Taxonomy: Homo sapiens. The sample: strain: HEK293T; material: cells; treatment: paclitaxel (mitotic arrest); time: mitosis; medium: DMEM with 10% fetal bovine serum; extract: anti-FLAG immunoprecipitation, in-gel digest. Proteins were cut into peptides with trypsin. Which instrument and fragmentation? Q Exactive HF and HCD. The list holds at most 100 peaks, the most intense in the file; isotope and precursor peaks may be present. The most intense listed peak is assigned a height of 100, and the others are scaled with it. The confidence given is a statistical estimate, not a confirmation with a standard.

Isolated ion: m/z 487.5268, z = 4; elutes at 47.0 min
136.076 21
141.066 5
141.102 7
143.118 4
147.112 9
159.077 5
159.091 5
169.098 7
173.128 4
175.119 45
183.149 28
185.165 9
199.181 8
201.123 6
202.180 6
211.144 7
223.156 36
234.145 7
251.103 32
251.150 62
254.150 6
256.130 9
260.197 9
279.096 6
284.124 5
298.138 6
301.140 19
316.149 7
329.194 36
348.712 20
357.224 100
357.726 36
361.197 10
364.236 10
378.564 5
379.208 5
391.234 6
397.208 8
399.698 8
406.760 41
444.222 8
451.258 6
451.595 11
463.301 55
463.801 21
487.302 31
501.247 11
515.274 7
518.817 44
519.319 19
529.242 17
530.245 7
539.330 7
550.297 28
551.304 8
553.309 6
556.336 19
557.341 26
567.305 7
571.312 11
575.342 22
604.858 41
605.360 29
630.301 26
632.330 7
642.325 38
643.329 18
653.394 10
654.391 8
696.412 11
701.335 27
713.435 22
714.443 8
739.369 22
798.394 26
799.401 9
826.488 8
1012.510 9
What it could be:
1) DYLHLPPE(+57.02)IVPATLRR (90%)
Modified residues: carbamidomethylation on E8 | Molecular formula: C89H143N25O24 | Calculated mass: 1946.0738 Da | Precursor error: +2.2 ppm | Matched intensity: 61% | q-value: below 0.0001 | Protein match: Small ribosomal subunit protein eS10 (RPS10, P46783) | Neutral mass: 1946.078 Da | Order not shown by the fragments: D1-Y2, L3-H4, P11-R15
What each peak is:
y1: 175.12
y6: 713.44
y6²⁺: 357.22
y7²⁺: 406.76
y8²⁺: 463.30
y9²⁺: 556.34
y10²⁺: 604.86
y11²⁺: 653.39
b2: 279.10
b4: 529.24
b5: 642.33
b6: 739.37
y6-NH3: 696.41
y6-NH3²⁺: 348.71
y14-NH3²⁺: 826.49
a2: 251.10
a4: 501.25
internal PA-CO: 141.10
internal PA: 169.10
internal LP-CO: 183.15
internal LP: 211.14
internal LH-CO: 223.16
internal LH: 251.15
internal PE(+57.02)-CO: 256.13
internal PE(+57.02): 284.12
internal LHL: 364.24
internal PE(+57.02)I: 397.21
internal PATLR: 539.33
Imm-Y: 136.08
y6²⁺ isotope: 357.73
y8²⁺ isotope: 463.80
b4 isotope: 530.25
y10²⁺ isotope: 605.36
b5 isotope: 643.33
y6 isotope: 714.44